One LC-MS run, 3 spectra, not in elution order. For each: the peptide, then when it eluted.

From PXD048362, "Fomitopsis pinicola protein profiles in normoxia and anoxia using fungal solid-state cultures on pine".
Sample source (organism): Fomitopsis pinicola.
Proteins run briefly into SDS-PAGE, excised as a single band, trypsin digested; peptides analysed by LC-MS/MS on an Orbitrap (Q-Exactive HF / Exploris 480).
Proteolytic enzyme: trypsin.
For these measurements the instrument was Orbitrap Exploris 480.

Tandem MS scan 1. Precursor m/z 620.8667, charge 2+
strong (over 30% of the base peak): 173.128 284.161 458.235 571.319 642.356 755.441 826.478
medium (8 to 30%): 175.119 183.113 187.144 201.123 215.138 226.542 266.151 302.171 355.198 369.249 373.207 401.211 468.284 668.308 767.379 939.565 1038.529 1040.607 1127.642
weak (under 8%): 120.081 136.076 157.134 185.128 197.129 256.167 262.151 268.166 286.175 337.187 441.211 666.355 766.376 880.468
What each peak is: 175.12: y1, 401.21: y3, 458.24: y4, 571.32: y5, 642.36: y6, 755.44: y7, 826.48: y8, 939.57: y9, 1040.61: y10, 1127.64: y11, 201.12: b2, 302.17: b3, 441.21: y4-NH3, 183.11: b2-H2O, 284.16: b3-H2O, 468.28: b5-H2O, 173.13: a2, 157.13: internal IA-CO, 185.13: internal IA, 187.14: internal TI-CO, 197.13: internal TI-H2O, 215.14: internal TI, 256.17: internal ALA, 268.17: internal LGP, 286.18: internal TIA, 369.25: internal IALA, 373.21: internal STIA
First choice: ISTIALALGPER (99%)
Elution time: 64.8 minutes

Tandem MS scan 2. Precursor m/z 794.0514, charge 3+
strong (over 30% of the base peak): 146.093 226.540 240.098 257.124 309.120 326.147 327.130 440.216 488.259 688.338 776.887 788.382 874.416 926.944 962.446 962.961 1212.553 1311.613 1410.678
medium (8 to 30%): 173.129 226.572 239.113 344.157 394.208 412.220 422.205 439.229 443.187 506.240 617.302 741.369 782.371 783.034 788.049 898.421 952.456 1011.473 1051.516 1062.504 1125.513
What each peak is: 488.26: y6, 617.30: y7, 688.34: y8, 874.42: y9, 1011.47: y10, 506.24: y10^2+, 1125.51: y11, 1212.55: y12, 1311.61: y13, 1410.68: y14, 741.37: y15^2+, 776.89: y16^2+, 898.42: y19^2+, 926.94: y20^2+, 962.45: y21^2+, 1062.50: y23^2+, 257.12: b2, 344.16: b3, 239.11: b2-H2O, 240.10: b2-NH3, 326.15: b3-H2O, 327.13: b3-NH3, 439.23: b4-H2O, 440.22: b4-NH3, 952.46: b11-H2O, 1051.52: b12-H2O, 788.05: precursor-H2O^3+, 788.38: precursor-NH3^3+
First choice: QQSLAGGADAAVVSNHWAEGGAGAR (99%)
Elution time: 48.8 minutes

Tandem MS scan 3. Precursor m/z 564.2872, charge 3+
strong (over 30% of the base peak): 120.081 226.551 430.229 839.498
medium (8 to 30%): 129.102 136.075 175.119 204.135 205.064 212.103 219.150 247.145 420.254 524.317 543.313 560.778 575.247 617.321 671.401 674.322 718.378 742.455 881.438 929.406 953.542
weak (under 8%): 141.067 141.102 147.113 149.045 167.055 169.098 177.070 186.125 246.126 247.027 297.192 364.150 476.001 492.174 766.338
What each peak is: 147.11: y1, 204.14: y2, 430.23: y4, 543.31: y5, 671.40: y6, 742.46: y7, 839.50: y8, 420.25: y8^2+, 953.54: y9, 205.06: b2, 492.17: b5, 129.10: y1-H2O, 186.13: y2-H2O, 141.07: b2-CH4SO, 212.10: b3-CH4SO, 575.25: b6-CH4SO, 177.07: a2, 141.10: internal PA-CO, 169.10: internal PA, 219.15: internal FV-CO, 247.15: internal FV, 297.19: internal PAK, 364.15: internal TDF, 120.08: F immonium
First choice: M(+15.99)GATDFVNPAKLPEGK (99%)
Elution time: 46.8 minutes